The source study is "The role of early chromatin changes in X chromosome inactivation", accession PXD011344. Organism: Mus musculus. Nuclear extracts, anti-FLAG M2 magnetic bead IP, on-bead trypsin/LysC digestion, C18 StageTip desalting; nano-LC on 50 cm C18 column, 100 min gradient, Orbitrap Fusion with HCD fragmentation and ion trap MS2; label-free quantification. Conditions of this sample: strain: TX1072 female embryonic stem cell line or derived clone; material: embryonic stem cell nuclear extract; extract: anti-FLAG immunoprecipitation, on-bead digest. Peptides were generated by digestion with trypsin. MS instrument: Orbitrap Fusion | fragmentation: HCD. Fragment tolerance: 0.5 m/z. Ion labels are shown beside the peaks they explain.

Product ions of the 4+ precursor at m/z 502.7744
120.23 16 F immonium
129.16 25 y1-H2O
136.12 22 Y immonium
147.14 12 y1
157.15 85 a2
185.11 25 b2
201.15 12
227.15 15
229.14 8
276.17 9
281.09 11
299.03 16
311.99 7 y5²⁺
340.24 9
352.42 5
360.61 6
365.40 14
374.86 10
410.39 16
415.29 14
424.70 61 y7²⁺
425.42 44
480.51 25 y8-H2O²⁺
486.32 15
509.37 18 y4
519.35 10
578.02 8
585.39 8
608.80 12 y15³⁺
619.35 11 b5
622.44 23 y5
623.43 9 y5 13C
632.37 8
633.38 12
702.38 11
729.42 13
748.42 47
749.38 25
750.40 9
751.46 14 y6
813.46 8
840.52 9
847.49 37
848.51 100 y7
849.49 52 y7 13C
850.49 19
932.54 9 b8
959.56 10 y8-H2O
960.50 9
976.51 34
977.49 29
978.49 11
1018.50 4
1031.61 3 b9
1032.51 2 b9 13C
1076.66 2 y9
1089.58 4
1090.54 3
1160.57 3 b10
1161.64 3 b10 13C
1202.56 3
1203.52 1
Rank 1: ALYDRLAEVEPELSFKK (prob. 0.99)
Chemical formula: C92H146N22O28
Monoisotopic mass: 2007.0677 Da
Error: +0.4 ppm
Intensity explained: 51%
Neutral mass: 2007.068 Da